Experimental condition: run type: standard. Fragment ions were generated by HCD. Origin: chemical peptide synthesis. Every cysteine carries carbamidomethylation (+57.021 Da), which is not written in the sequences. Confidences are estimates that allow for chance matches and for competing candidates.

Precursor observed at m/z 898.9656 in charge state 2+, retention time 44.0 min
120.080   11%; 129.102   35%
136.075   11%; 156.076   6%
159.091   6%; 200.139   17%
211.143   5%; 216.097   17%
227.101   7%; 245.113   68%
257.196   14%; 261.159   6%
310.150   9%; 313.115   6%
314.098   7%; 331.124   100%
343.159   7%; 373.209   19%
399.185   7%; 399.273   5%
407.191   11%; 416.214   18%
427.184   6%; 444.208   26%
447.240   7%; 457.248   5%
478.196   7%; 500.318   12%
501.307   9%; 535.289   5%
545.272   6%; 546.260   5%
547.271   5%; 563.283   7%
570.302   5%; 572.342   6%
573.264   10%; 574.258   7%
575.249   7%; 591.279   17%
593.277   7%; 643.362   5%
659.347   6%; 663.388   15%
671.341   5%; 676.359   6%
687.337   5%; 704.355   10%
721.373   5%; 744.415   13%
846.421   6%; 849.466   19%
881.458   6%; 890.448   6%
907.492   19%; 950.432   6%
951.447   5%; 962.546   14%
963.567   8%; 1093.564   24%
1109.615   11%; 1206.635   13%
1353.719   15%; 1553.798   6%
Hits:
* TNDIFLWYTAAKKPE | 99%
Molecular formula: C85H125N19O24
Calculated monoisotopic mass: 1795.9145 Da
Backbone bonds with an ion: 11 of 14
Precursor neutral mass: 1795.917 Da
Order not fixed by the main ion series: T1-N2, T9-A10, P14-E15
Ions assigned: 245.113 (y2), 373.209 (y3), 501.307 (y4), 572.342 (y5), 744.415 (y7), 907.492 (y8), 1093.564 (y9), 1206.635 (y10), 1353.719 (y11), 216.097 (b2), 331.124 (b3), 444.208 (b4), 591.279 (b5), 704.355 (b6), 890.448 (b7), 227.101 (y2-H2O), 313.115 (b3-H2O), 314.098 (b3-NH3), 427.184 (b4-NH3), 573.264 (b5-H2O), 574.258 (b5-NH3), 687.337 (b6-NH3), 416.214 (a4), 563.283 (a5), 200.139 (AK internal), 257.196 (KK internal), 261.159 (IF internal), 343.159 (NDI internal), 399.273 (AAKK internal), 407.191 (YTAA internal), 447.240 (FLW internal), 120.080 (Imm-F), 136.075 (Imm-Y), 159.091 (Imm-W)